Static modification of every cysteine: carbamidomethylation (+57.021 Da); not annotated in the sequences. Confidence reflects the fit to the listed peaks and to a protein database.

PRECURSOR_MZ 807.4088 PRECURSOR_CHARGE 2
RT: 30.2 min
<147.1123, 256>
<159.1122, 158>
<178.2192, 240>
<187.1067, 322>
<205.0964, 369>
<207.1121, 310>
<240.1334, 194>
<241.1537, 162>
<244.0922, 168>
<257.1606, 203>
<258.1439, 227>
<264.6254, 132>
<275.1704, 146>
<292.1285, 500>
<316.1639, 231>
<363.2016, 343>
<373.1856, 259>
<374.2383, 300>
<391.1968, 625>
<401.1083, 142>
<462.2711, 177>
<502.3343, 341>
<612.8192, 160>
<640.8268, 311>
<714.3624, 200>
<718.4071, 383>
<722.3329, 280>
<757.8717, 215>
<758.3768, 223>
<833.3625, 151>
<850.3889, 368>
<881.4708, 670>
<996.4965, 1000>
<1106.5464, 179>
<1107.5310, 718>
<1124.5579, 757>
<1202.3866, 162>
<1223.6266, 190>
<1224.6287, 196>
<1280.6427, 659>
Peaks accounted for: 996.50 [y8+], 1124.56 [y9+], 1107.53 [y9-NH3+], 881.47 [y7+], 1280.64 [y11+], 391.20 [b4+], 292.13 [int. SFG], 718.41 [y6+], 205.10 [int. FG], 363.20 [a4+], 502.33 [y4+], 187.11 [b2+], 640.83 [y11++], 374.24 [y3+], 373.19 [b4-H2O+], 147.11 [y1+], 316.16 [b3-H2O+], 258.14 [y2-NH3+], 758.38 [y13++ isotope], 757.87 [y13++], 257.16 [y2-H2O+], 714.36 [y12++], 1224.63 [y10+ isotope], 1223.63 [y10+], 1106.55 [y9-H2O+], 244.09 [int. QD], 159.11 [a2+], 275.17 [y2+]
Potential peptides:
1. VSFGVQDYSEKVQK | 99%
Modifications: none | Elemental formula: C72H112N18O24 | Calculated mass: 1612.8097 Da | Bonds covered: 12 of 13 | Order not fixed by the main ion series: S9-E10

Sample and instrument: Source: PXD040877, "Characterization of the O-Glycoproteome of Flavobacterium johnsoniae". Sample organism: Flavobacterium johnsoniae UW101. Conditions of this sample: strain: UW101; extract: SDS-PAGE gel bands, trypsin digest. Proteins were cut into peptides with trypsin. These spectra were measured on Orbitrap Fusion Lumos.